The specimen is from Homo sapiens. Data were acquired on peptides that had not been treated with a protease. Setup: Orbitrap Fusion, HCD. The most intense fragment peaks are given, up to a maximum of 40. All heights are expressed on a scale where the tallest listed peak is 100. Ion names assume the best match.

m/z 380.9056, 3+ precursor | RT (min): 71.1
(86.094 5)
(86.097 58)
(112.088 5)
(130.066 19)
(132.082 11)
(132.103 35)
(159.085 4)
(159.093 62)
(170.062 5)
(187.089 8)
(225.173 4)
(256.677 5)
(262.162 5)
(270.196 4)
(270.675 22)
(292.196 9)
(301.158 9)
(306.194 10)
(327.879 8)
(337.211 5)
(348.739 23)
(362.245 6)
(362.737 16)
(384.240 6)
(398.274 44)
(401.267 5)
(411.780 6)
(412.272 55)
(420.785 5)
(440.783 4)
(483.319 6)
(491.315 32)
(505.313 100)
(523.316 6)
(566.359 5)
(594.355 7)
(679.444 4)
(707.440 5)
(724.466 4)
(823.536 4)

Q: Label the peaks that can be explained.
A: L/I immonium at 86.097; R-NH3 immonium at 112.088; y1 at 132.103; W immonium at 159.093; b4-NH3++ at 262.162; b2 at 270.196; b4++ at 270.675; b5++ at 306.194; b6++ at 362.737; b3 at 384.240; b7++ at 412.272; b8++ at 505.313; b4-NH3 at 523.316; b5-NH3 at 594.355; b6-NH3 at 707.440; b6 at 724.466; b7 at 823.536

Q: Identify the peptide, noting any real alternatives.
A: {"RLNRAIVWL": "confident"}

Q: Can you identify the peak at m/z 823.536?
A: The identity of the m/z 823.536 peak is b7: the first 7 residues (RLNRAIV), charge 1+.

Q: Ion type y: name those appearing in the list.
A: y1.

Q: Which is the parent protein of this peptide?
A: Nck-associated protein 1-like (NCKAP1L, P55160), residues 716 to 724.

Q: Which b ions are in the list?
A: b2, b3, b4, b5, b6, b7 and b8.